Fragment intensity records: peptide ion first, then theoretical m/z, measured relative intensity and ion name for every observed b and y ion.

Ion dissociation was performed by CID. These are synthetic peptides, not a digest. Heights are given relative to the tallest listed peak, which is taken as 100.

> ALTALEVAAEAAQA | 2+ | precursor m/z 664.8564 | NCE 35
218.114; 7 y2
286.176; 4 b3
289.151; 6 y3
357.213; 4 b4
360.188; 15 y4
470.297; 21 b5
489.230; 24 y5
560.267; 38 y6
599.340; 55 b6
631.305; 94 y7
698.408; 100 b7
730.373; 30 y8
769.445; 33 b8
840.483; 38 b9
859.416; 22 y9
969.525; 48 b10
972.500; 6 y10
1040.562; 25 b11
1043.537; 5 y11
1111.599; 50 b12
1144.584; 1 y12
1239.658; 2 b13

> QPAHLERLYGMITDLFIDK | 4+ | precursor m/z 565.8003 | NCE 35
188.116; 1 y3++
226.119; 2 b2
261.650; 6 y4++
262.140; 13 y2
274.153; 1 b5++
278.152; 1 b7+++
297.156; 1 b3
318.192; 9 y5++
370.201; 1 b9+++
375.224; 40 y3
389.209; 1 b10+++
426.229; 72 y7++
432.889; 6 b11+++
434.215; 2 b4
470.583; 12 b12+++
482.771; 21 y8++
504.266; 17 b13+++
522.292; 100 y4
542.608; 16 b14+++
548.291; 24 y9++
554.799; 6 b9++
571.968; 1 y14+++
576.802; 1 y10++
580.303; 2 b15+++
583.309; 3 b10++
609.662; 3 y15+++
629.326; 5 b16+++
635.376; 40 y5
658.334; 1 y11++
667.021; 3 b17+++
679.028; 2 y17+++
705.363; 36 b18+++
705.372; 36 b12++
711.378; 2 y18+++
714.876; 2 y12++
750.403; 82 y6
755.895; 2 b13++
792.926; 2 y13++
813.409; 26 b14++
832.442; 1 b7
851.451; 95 y7
857.448; 1 y14++
869.951; 4 b15++
913.990; 2 y15++
943.485; 3 b16++
945.526; 1 b8
964.535; 7 y8
982.519; 1 y16++
1066.564; 1 y18++
1095.575; 1 y9
1108.590; 1 b9
1152.597; 1 y10
1165.611; 1 b10
1315.660; 1 y11

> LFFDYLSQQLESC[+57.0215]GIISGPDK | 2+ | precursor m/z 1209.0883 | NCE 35
359.193; 7 y3
416.214; 21 y4
503.246; 85 y5
616.330; 57 y6
686.318; 17 b5
786.436; 25 y8
799.403; 9 b6
866.433; 5 y16++
886.435; 8 b7
946.466; 40 y9
1014.493; 32 b8
1033.498; 100 y10
1142.552; 38 b9
1162.541; 56 y11
1255.636; 41 b10
1275.625; 53 y12
1384.678; 42 b11
1403.683; 34 y13
1471.710; 22 b12
1531.742; 20 y14
1618.774; 65 y15
1631.741; 11 b13
1688.762; 6 b14
1801.847; 39 b15
1894.922; 14 y17
1914.931; 36 b16

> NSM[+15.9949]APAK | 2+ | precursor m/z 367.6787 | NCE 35
147.113; 12 y1
202.082; 23 b2
218.150; 5 y2
267.141; 6 y5++
310.657; 41 y6++
315.203; 30 y3
349.118; 100 b3
386.240; 62 y4
420.155; 13 b4
517.208; 3 b5
533.275; 50 y5
588.245; 6 b6
620.307; 11 y6